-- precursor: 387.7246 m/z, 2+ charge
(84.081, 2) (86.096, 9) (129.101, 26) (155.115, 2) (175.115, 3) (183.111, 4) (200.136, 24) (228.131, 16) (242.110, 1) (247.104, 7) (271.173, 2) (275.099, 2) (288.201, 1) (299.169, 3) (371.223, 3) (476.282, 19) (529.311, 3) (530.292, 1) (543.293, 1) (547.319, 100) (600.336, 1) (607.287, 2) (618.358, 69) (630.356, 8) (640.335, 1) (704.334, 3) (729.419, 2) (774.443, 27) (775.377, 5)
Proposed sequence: (+57.02)-VAASTLR
Est. probability: 0.75
Competing matches: anything else [0.25]
Precursor neutral mass: 773.435 Da
Peak assignments:
  86.096 L/I immonium
  129.101 a1
  200.136 a2
  228.131 b2
  271.173 a3
  288.201 y2
  299.169 b3
  476.282 y4
  529.311 y5-H2O
  530.292 y5-NH3
  547.319 y5
  600.336 b6
  618.358 y6
  774.443 precursor

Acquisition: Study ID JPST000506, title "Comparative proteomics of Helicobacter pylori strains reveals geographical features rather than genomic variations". Recorded for this sample: organism: Helicobacter pylori. Enzyme: trypsin.